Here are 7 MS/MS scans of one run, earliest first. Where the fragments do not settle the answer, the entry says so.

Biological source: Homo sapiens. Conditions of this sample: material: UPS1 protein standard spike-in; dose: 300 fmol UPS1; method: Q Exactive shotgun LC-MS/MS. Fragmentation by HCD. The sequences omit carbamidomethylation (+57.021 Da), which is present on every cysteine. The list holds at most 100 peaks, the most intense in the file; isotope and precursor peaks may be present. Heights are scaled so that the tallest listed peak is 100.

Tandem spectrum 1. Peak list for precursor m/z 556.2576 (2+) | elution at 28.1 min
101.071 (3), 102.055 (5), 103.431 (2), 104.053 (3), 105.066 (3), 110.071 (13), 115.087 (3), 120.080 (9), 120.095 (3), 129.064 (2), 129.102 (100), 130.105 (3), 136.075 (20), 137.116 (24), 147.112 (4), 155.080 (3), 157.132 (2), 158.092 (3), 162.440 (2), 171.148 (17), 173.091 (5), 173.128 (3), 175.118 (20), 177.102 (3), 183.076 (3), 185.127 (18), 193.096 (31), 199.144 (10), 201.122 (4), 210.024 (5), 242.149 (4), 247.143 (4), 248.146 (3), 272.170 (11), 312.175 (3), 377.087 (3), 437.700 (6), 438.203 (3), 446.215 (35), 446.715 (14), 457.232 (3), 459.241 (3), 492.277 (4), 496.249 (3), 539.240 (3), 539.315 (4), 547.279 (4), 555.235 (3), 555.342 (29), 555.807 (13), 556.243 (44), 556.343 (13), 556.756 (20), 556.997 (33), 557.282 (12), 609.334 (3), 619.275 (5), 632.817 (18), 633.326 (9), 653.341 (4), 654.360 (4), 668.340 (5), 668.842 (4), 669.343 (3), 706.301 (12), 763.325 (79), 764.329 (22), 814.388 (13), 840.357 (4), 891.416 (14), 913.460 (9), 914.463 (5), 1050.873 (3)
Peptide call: GYKGSCFHR
Probability correct: 99%
Fragment annotation:
175.118 y1+
312.175 y2+
459.241 y3+
619.275 y4+
706.301 y5+
763.325 y6+
891.416 y7+
446.215 y7++
158.092 y1-NH3+
437.700 y7-NH3++
193.096 a2+
110.071 immonium H
120.080 immonium F
136.075 immonium Y
438.203 y7-NH3++ isotope
446.715 y7++ isotope
764.329 y6+ isotope

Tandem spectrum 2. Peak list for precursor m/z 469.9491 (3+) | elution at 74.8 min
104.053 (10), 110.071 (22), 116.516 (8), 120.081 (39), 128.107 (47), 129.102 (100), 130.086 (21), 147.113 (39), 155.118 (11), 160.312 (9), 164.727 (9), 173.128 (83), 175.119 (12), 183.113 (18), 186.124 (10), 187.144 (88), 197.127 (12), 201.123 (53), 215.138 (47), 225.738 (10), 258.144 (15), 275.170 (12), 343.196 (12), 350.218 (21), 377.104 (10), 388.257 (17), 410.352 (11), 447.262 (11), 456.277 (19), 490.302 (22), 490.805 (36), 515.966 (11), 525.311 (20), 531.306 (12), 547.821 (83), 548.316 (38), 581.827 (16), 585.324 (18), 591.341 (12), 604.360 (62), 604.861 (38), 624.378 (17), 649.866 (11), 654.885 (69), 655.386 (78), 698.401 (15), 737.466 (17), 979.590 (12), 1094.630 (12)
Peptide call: VTLDGGKLVHLQK
Probability correct: 99%
Fragment annotation:
147.113 y1+
275.170 y2+
388.257 y3+
525.311 y4+
624.378 y5+
737.466 y6+
979.590 y9+
490.302 y9++
1094.630 y10+
547.821 y10++
604.360 y11++
654.885 y12++
201.123 b2+
129.102 y1-H2O+
130.086 y1-NH3+
258.144 y2-NH3+
183.113 b2-H2O+
173.128 a2+
186.124 int. GK
187.144 int. TL-CO
197.127 int. TL-H2O
215.138 int. TL
350.218 int. LVH
110.071 immonium H
604.861 y11++ isotope
655.386 y12++ isotope

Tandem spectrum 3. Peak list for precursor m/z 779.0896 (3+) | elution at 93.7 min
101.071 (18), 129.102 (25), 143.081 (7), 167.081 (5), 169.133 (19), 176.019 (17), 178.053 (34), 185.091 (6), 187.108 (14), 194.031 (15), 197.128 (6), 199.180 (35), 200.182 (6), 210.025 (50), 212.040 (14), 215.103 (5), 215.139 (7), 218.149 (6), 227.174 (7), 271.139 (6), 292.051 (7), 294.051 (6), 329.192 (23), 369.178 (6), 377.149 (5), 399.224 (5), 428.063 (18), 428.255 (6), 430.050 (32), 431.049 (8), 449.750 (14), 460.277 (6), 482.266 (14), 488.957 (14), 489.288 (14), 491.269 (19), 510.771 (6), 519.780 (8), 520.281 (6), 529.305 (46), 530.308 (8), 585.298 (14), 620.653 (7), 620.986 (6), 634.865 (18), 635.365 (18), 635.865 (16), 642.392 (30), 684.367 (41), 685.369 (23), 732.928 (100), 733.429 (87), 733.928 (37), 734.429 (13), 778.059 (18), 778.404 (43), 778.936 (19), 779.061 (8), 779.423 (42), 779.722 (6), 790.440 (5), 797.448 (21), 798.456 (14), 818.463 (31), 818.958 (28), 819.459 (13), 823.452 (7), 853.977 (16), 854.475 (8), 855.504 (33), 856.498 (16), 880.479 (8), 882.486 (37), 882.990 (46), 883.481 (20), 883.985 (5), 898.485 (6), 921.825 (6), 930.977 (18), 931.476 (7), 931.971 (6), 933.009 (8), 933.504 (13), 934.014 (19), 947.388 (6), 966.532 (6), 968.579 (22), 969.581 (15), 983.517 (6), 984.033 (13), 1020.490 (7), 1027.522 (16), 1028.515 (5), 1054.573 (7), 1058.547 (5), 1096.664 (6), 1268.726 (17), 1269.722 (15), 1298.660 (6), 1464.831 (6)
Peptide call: (+42.01)-DVLTTGAGNPVGDKLNVITVGPR
Probability correct: 99%
Fragment annotation:
329.192 y3+
428.255 y4+
529.305 y5+
642.392 y6+
855.504 y8+
968.579 y9+
1096.664 y10+
1268.726 y12+
634.865 y12++
1464.831 y14+
732.928 y14++
818.463 y16++
853.977 y17++
882.486 y18++
933.009 y19++
983.517 y20++
369.178 int. PVGD
530.308 y5+ isotope
635.365 y12++ isotope
635.865 y12++ 2nd isotope
733.429 y14++ isotope
733.928 y14++ 2nd isotope
734.429 y14++ 3rd isotope
818.958 y16++ isotope
819.459 y16++ 2nd isotope
854.475 y17++ isotope
882.990 y18++ isotope
933.504 y19++ isotope
934.014 y19++ 2nd isotope
969.581 y9+ isotope
1269.722 y12+ isotope

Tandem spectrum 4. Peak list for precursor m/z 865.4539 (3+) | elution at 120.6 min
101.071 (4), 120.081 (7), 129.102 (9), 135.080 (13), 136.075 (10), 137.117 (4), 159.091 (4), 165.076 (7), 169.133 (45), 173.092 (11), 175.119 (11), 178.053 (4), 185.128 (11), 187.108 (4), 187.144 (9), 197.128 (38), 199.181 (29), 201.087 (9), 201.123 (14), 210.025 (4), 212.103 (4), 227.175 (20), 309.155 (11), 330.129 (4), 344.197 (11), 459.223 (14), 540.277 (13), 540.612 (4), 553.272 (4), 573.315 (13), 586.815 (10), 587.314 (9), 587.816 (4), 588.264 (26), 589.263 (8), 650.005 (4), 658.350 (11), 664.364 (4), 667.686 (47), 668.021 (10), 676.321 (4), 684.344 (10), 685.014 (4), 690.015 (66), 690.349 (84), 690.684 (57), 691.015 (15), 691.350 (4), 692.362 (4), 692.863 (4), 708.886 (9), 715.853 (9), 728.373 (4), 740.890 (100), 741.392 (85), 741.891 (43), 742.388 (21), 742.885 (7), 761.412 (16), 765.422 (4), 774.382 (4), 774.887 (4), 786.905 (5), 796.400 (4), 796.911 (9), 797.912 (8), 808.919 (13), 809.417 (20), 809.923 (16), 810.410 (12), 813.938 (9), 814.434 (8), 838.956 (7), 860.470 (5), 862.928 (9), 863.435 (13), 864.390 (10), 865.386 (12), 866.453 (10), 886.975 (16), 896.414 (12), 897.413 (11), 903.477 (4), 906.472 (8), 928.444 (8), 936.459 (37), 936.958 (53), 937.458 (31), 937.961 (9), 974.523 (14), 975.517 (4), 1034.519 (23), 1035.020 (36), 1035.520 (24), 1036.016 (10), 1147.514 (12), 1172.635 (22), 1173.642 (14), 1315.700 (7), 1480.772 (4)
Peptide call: (+43.01)-EKILPVFDEPPNPTNVEESLKR
Probability correct: 80%
Close rivals: EK(+43.01)ILPVFDEPPNPTNVEESLKR 15%
Fragment annotation (top candidate):
175.119 y1+
761.412 y6+
974.523 y8+
1172.635 y10+
586.815 y10++
692.362 y12++
1480.772 y13+
740.890 y13++
862.928 y15++
936.459 y16++
1034.519 y18++
796.400 y14-H2O++
309.155 int. PPN
344.197 int. PVF
459.223 int. PVFD
588.264 int. PVFDE
120.081 immonium F
587.314 y10++ isotope
587.816 y10++ 2nd isotope
589.263 int. PVFDE isotope
692.863 y12++ isotope
741.392 y13++ isotope
741.891 y13++ 2nd isotope
742.388 y13++ 3rd isotope
863.435 y15++ isotope
936.958 y16++ isotope
937.458 y16++ 2nd isotope
937.961 y16++ 3rd isotope
1035.020 y18++ isotope
1035.520 y18++ 2nd isotope
1036.016 y18++ 3rd isotope
1173.642 y10+ isotope

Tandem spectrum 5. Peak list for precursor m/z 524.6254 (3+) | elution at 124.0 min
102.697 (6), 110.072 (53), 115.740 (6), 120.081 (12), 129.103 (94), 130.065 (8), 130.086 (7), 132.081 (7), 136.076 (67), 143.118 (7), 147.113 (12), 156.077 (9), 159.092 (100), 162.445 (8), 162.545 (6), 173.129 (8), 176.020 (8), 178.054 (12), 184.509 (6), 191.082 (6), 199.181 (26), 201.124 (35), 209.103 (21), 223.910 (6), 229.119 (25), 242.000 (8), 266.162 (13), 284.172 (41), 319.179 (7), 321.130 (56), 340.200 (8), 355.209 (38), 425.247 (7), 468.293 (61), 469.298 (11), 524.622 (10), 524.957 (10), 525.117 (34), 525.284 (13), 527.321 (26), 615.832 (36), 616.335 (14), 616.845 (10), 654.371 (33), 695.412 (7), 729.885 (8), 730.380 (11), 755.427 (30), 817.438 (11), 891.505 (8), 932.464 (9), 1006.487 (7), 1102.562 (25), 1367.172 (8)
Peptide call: LDIKGIDYWLAHK
Probability correct: 99%
Fragment annotation:
147.113 y1+
284.172 y2+
355.209 y3+
468.293 y4+
654.371 y5+
817.438 y6+
932.464 y7+
1102.562 y9+
615.832 y10++
729.885 y12++
229.119 b2+
527.321 b5+
755.427 b7+
129.103 y1-H2O+
130.086 y1-NH3+
266.162 y2-H2O+
319.179 y5-NH3++
201.124 a2+
524.622 prec+++
209.103 int. AH
110.072 immonium H
136.076 immonium Y
159.092 immonium W
469.298 y4+ isotope
524.957 prec+++ isotope
616.335 y10++ isotope
730.380 y12++ isotope

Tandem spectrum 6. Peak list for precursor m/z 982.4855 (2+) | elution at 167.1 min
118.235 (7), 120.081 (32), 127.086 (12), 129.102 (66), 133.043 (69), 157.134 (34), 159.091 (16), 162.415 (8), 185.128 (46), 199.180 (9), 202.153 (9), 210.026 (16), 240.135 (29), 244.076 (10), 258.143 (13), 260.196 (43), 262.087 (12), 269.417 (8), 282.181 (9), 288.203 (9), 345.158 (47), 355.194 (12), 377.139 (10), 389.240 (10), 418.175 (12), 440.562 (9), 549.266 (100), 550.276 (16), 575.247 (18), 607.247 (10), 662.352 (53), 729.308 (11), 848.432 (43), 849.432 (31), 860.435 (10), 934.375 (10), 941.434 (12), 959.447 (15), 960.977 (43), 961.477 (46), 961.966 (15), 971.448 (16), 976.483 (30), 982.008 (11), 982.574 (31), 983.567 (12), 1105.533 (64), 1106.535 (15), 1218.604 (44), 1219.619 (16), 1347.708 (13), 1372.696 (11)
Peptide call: ALCTEK(+43.01)LEQWLCEKL
Probability correct: 99%
Fragment annotation:
260.196 y2+
389.240 y3+
549.266 y4+
662.352 y5+
848.432 y6+
976.483 y7+
1105.533 y8+
185.128 b2+
345.158 b3+
575.247 b5+
1372.696 y10-NH3+
971.448 b8-NH3+
157.134 a2+
240.135 int. EK-H2O
244.076 int. CT-H2O
258.143 int. EK
262.087 int. CT
418.175 int. CEK
133.043 immonium C(cam)
159.091 immonium W
849.432 y6+ isotope
1106.535 y8+ isotope

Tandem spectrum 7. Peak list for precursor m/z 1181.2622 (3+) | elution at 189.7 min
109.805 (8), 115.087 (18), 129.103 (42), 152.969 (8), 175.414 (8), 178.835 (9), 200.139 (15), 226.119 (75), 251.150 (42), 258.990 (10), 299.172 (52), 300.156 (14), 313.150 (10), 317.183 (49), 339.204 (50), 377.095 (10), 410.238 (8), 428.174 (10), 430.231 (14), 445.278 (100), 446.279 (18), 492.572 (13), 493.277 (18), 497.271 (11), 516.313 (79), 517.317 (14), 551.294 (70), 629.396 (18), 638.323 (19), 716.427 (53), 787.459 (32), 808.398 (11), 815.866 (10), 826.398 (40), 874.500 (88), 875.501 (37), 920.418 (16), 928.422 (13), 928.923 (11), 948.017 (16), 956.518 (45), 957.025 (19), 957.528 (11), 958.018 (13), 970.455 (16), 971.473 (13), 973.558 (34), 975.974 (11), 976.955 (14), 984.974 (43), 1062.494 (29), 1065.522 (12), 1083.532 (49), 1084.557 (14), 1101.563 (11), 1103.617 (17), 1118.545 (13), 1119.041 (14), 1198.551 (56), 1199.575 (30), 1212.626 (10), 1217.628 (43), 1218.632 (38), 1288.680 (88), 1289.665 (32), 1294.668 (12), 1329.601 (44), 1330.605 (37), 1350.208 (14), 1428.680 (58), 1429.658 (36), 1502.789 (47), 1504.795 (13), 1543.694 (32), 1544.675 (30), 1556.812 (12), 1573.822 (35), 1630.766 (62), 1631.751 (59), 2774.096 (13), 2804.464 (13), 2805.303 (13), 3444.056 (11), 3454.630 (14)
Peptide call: HLSNVSSTGSIDMVDSPQLATLADEVSASLAKQGL
Probability correct: 99%
Fragment annotation:
317.183 y3+
445.278 y4+
516.313 y5+
629.396 y6+
716.427 y7+
787.459 y8+
874.500 y9+
973.558 y10+
1217.628 y12+
1288.680 y13+
1502.789 y15+
1573.822 y16+
956.518 y19++
251.150 b2+
551.294 b5+
638.323 b6+
826.398 b8+
970.455 b10+
1083.532 b11+
1198.551 b12+
1329.601 b13+
1428.680 b14+
1543.694 b15+
1630.766 b16+
815.866 b16++
928.422 b18++
984.974 b19++
299.172 y3-H2O+
300.156 y3-NH3+
1556.812 y16-NH3+
948.017 y19-NH3++
808.398 b8-H2O+
1065.522 b11-H2O+
975.974 b19-H2O++
1062.494 b21-NH3++
1118.545 b22-H2O++
200.139 int. AK
226.119 int. PQ
313.150 int. SPQ
339.204 int. PQL
410.238 int. PQLA
428.174 int. DSPQ
446.279 y4+ isotope
517.317 y5+ isotope
875.501 y9+ isotope
928.923 b18++ isotope
957.025 y19++ isotope
957.528 y19++ 2nd isotope
1119.041 b22-H2O++ isotope
1218.632 y12+ isotope
1330.605 b13+ isotope